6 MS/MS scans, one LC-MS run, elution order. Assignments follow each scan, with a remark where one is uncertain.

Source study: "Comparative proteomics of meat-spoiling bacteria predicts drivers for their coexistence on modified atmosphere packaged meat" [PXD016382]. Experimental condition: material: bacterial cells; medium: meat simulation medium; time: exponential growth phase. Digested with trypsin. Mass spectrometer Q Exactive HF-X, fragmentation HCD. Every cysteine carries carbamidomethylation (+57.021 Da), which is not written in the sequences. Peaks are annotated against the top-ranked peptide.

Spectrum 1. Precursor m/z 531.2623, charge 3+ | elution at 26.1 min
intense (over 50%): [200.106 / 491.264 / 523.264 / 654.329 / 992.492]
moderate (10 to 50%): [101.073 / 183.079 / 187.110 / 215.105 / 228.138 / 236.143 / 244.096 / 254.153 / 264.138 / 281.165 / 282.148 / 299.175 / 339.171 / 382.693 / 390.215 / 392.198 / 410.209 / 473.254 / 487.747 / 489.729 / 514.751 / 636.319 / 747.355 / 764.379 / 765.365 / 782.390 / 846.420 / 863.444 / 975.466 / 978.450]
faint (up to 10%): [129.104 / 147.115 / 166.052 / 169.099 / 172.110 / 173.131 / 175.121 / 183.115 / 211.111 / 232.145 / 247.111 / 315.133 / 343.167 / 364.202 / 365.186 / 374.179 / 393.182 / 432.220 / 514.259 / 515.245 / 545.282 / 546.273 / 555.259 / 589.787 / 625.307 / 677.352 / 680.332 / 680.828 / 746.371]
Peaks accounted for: 101.073 [Imm-Q] | 129.104 [y1-H2O] | 147.115 [y1] | 187.110 [a2] | 215.105 [b2] | 343.167 [b3] | 432.220 [y8++] | 489.729 [y9++] | 546.273 [y10++] | 589.787 [y11++] | 625.307 [y12++] | 677.352 [y6] | 680.332 [y13-H2O++] | 680.828 [y13-NH3++] | 978.450 [y9]
Suggested sequence: VDQASLN[Deamidated]GESDEAKK
Confidence: fairly confident

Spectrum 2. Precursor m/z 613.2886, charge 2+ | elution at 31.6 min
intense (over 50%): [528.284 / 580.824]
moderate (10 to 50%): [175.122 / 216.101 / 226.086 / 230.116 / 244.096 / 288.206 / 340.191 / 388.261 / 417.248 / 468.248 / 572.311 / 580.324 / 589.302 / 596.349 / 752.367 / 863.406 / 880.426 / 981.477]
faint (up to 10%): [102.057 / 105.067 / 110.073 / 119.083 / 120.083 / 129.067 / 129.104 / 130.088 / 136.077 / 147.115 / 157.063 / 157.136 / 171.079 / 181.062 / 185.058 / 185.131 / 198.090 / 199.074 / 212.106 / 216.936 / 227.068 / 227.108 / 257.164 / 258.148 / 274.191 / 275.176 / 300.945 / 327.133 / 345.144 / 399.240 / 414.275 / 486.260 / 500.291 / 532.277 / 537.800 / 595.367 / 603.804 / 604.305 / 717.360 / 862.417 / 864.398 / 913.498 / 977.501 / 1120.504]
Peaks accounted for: 102.057 [Imm-E] | 136.077 [Imm-Y] | 175.122 [y1] | 212.106 [int TQ-H2O] | 216.101 [a2] | 226.086 [b2-H2O] | 227.068 [b2-NH3] | 230.116 [int TQ] | 244.096 [b2] | 288.206 [y2] | 327.133 [b3-H2O] | 345.144 [b3] | 399.240 [y3-H2O] | 417.248 [y3] | 532.277 [y4] | 589.302 [y5] | 752.367 [y6] | 862.417 [y7-H2O] | 863.406 [y7-NH3] | 880.426 [y7] | 981.477 [y8]
Suggested sequence: NETQYGDEIR with an M+1 precursor
Confidence: confident

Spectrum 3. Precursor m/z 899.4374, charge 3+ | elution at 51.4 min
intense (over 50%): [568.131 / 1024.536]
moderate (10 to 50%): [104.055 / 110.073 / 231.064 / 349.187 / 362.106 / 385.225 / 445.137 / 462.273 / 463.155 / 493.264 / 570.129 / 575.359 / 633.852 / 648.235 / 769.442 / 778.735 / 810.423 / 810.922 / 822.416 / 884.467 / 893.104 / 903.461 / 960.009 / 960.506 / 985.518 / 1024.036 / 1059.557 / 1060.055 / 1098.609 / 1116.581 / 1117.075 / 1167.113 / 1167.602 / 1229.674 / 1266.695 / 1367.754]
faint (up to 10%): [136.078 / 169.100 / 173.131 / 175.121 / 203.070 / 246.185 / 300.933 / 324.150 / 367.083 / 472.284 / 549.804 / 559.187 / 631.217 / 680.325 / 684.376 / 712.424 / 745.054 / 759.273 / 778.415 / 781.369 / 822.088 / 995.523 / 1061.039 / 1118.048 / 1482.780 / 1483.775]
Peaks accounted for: 104.055 [Imm-M] | 110.073 [Imm-H] | 169.100 [int PA] | 175.121 [y1] | 203.070 [a2] | 231.064 [b2] | 324.150 [int WH] | 349.187 [y3] | 362.106 [b3] | 385.225 [y7++] | 462.273 [y4] | 463.155 [b4] | 493.264 [y9++] | 549.804 [y10++] | 559.187 [b5-H2O] | 575.359 [y5] | 631.217 [b6-NH3] | 633.852 [y12++] | 648.235 [b6] | 684.376 [y13++] | 712.424 [y6] | 759.273 [b8-NH3] | 769.442 [y7] | 810.423 [y15++] | 810.922 [y15++ M+1] | 822.088 [y23+++] | 822.416 [y23+++ M+1] | 884.467 [y8] | 893.104 [p-NH3+++] | 903.461 [y16++] | 960.009 [y17++] | 960.506 [y17++ M+1] | 985.518 [y9] | 995.523 [y18++] | 1024.036 [y19++] | 1024.536 [y19++ M+1] | 1059.557 [y20++] | 1060.055 [y20++ M+1] | 1098.609 [y10] | 1116.581 [y21++] | 1117.075 [y21++ M+1] | 1167.113 [y22++] | 1266.695 [y12] | 1367.754 [y13] | 1482.780 [y14] | 1483.775 [y14 M+1]
Suggested sequence: DDMTNAGAIWHDTPAITDGHIISSR with an M+2 precursor
Confidence: confident

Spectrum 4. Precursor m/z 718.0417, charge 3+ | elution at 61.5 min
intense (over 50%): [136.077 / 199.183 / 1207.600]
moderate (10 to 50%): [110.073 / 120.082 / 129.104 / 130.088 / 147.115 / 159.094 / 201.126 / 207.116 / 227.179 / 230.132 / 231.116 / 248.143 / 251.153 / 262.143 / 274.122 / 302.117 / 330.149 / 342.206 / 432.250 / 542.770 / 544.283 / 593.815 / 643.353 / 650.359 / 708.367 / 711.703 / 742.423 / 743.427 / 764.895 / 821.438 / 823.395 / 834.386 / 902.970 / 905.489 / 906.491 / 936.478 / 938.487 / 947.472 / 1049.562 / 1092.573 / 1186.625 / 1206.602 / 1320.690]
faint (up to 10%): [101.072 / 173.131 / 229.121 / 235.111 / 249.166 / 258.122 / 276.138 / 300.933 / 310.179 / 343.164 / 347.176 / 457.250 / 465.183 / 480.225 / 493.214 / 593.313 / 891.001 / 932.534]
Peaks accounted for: 101.072 [a1] | 110.073 [Imm-H] | 120.082 [Imm-F] | 129.104 [y1-H2O] | 130.088 [y1-NH3] | 136.077 [Imm-Y] | 147.115 [y1] | 199.183 [int IL-CO] | 201.126 [int DL-CO] | 207.116 [int AY-CO] | 227.179 [int IL] | 229.121 [int DL] | 235.111 [int AY] | 248.143 [a2] | 251.153 [int LH] | 262.143 [y2] | 276.138 [b2] | 330.149 [b3-NH3] | 342.206 [int ILD] | 343.164 [int IND] | 347.176 [b3] | 432.250 [y4] | 480.225 [int NDLH] | 493.214 [b4-NH3] | 542.770 [b9-H2O++] | 593.815 [y10++] | 650.359 [y11++] | 708.367 [y6] | 711.703 [p-H2O+++] | 764.895 [y13++] | 821.438 [y14++] | 823.395 [y7] | 834.386 [b7-H2O] | 902.970 [y15++] | 936.478 [y8] | 938.487 [y16++] | 947.472 [b8-H2O] | 1049.562 [y9] | 1186.625 [y10]
Suggested sequence: QFAYINDLHILDFEGLDK with an M+1 precursor
Confidence: confident

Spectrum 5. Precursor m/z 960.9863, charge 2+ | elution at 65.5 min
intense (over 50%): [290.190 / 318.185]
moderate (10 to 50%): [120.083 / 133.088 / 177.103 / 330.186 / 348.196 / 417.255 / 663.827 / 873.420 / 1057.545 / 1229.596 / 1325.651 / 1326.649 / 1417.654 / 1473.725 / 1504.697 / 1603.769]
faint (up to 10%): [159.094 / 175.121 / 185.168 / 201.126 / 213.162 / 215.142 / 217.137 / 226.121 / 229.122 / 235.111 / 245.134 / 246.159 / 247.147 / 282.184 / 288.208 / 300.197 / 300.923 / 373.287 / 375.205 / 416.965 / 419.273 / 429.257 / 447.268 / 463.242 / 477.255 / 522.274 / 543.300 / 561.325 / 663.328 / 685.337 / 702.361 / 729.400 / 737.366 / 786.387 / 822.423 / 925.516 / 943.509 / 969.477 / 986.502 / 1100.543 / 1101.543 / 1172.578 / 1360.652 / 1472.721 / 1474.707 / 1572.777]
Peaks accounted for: 120.083 [Imm-F] | 175.121 [y1] | 235.111 [b2] | 288.208 [y2] | 330.186 [b3-H2O] | 348.196 [b3] | 417.255 [y3] | 419.273 [a4] | 429.257 [b4-H2O] | 447.268 [b4] | 663.827 [y12++] | 822.423 [y8] | 1100.543 [y10] | 1101.543 [y10 M+1] | 1326.649 [y12] | 1572.777 [y14]
Suggested sequence: FSIVFPQ[Deamidated]MFGGGYAELR with an M+1 precursor
Confidence: fairly confident

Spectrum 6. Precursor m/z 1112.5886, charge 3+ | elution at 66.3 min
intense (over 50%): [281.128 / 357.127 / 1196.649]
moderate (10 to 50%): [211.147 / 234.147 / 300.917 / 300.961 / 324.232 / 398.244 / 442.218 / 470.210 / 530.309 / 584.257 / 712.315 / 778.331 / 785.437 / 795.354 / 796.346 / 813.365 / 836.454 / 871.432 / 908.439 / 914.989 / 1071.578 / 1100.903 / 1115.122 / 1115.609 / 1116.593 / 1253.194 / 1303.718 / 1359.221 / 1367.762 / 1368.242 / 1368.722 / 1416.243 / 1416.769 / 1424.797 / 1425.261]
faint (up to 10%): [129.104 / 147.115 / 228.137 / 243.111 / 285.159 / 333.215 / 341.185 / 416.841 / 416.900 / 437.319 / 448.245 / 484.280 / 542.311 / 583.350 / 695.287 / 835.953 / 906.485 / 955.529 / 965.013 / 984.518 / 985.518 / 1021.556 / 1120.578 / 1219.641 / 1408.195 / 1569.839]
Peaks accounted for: 129.104 [y1-H2O] | 147.115 [y1] | 211.147 [int LP] | 234.147 [y2] | 243.111 [b3] | 333.215 [y3] | 341.185 [int PDK] | 357.127 [b4-NH3] | 448.245 [y4] | 470.210 [b5-NH3] | 584.257 [b6-H2O] | 712.315 [b7-H2O] | 785.437 [y14++] | 813.365 [b8-H2O] | 835.953 [y15++] | 836.454 [y15++ M+1] | 906.485 [y17-NH3++] | 914.989 [y17++] | 955.529 [y18-H2O++] | 1071.578 [y20++] | 1115.122 [y21++] | 1116.593 [y10] | 1196.649 [y22++] | 1253.194 [y23++] | 1303.718 [y24++] | 1359.221 [y25-NH3++] | 1367.762 [y25++] | 1416.243 [y26-H2O++] | 1425.261 [y26++] | 1569.839 [y14]
Suggested sequence: QGGMLN[Deamidated]QTLYSTLVSATPDKLPETIEVDVSK
Confidence: doubtful
Alternative assignments: QGGMLNQTLYSTLVSATPDKLPETIEVDVSK with an M+1 precursor, doubtful; QGGMLNQ[Deamidated]TLYSTLVSATPDKLPETIEVDVSK, doubtful; Q[Deamidated]GGMLNQTLYSTLVSATPDKLPETIEVDVSK, doubtful
Either deamidation, or the instrument picked a heavier isotope.